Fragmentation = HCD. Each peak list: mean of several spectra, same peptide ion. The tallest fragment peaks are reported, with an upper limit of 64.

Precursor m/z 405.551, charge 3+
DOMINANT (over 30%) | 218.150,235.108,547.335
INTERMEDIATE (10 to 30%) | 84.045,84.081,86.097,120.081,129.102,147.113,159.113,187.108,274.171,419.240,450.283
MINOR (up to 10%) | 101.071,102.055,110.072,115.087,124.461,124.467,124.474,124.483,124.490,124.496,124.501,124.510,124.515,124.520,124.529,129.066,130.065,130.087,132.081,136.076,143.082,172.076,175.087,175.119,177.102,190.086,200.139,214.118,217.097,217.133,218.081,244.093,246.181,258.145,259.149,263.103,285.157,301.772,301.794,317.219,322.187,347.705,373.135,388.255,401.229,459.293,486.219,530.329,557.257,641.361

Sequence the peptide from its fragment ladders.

Neutral mass 1213.631 Da (precursor m/z 405.551, 3+).

The y series goes from the C-terminus, and its starting value is water plus a proton (19.018):
y1 147.113: +128.095 = K
y2 246.181: +99.068 = V
y3 317.219: +71.038 = A
y4 388.255: +71.036 = A
y5 459.293: +71.038 = A
y6 530.329: +71.036 = A
From: last y ion; to: whole peptide (MH+); difference: 684.31 = a stretch of undetermined residues

Series: b; read from: N-terminus; start: a proton (1.007):
b2 244.093: +243.086 = a gap that may be D + Q, or E + N, or G + W (this step gives no order)
b3 373.135: +129.042 = E
b4 486.219: +113.084 = L/I
b5 557.257: +71.038 = A

Joining the ladders at b 557.257 and y 530.329: 128.06 = Q

That gives {243.086}ELAQAAAAVK; these steps do not settle the rest. L = Leu or Ile.

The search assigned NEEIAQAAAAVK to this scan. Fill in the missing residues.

243.086 Da is NE, whose residues add up to 243.086.
The peptide's calculated mass is 1213.630 Da.

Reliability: 99%
Peak assignments: 84.045: imm E-H2O, 84.081: imm K-NH3, 86.097: imm L/I, 101.071: imm Q, 102.055: imm E, 129.102: y1-H2O, 130.087: y1-NH3, 147.113: y1, 159.113: y3++, 244.093: b2, 246.181: y2, 317.219: y3, 373.135: b3, 388.255: y4, 459.293: y5, 486.219: b4, 530.329: y6, 557.257: b5, 641.361: y7-NH3